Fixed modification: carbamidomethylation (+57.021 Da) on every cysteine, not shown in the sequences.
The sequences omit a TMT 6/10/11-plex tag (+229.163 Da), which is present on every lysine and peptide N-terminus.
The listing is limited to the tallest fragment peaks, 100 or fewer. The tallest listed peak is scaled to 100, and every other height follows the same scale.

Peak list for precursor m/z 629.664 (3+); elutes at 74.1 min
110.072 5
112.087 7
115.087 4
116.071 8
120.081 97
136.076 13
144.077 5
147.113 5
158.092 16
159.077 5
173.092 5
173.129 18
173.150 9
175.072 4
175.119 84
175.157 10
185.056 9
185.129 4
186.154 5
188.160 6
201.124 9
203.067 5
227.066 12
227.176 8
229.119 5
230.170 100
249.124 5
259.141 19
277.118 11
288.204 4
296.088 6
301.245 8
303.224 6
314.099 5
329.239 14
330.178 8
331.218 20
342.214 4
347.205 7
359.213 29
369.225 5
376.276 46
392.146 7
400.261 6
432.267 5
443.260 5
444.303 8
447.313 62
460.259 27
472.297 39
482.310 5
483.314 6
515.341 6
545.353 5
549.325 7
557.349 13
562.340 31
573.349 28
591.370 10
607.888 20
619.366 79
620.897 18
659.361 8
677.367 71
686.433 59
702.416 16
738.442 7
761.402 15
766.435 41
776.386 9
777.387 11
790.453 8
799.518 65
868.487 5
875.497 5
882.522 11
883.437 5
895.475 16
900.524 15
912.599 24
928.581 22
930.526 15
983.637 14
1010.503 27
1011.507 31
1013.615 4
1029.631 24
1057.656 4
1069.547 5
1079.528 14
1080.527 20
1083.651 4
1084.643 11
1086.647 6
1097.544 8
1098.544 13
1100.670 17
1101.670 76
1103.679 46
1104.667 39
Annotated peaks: 120.081 (imm. F); 230.170 (cleaved tag); 330.178 (y4-H2O^2); 331.218 (a1); 359.213 (b1); 376.276 (y1); 392.146 (FED internal); 444.303 (a2); 447.313 (y2); 472.297 (b2); 562.340 (y3); 591.370 (a3); 619.366 (b3); 659.361 (y4-H2O); 677.367 (y4); 738.442 (a4); 766.435 (b4); 790.453 (y5); 895.475 (b5); 1010.503 (b6); 1011.507 (b6 iso1); 1069.547 (a7); 1079.528 (b7-H2O); 1097.544 (b7)
Best match: ELFFEDSIDDAK - 99%
Protein: CCR4-NOT transcription complex subunit 8 (CNOT8, Q9UFF9); Residues: 243-254; Neutral mass: 1885.970 Da; Residues whose order the peaks leave open: none

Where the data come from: Sampled organism(s): Homo sapiens. Sample conditions: strain: HEK293; material: cell lysate; treatment: anti-myc co-immunoprecipitation (PMP22 bait); extract: anti-myc immunoprecipitate; method: TMT 6-plex, MudPIT LC-MS/MS. Digestion was done with trypsin. Fragmentation was carried out by HCD.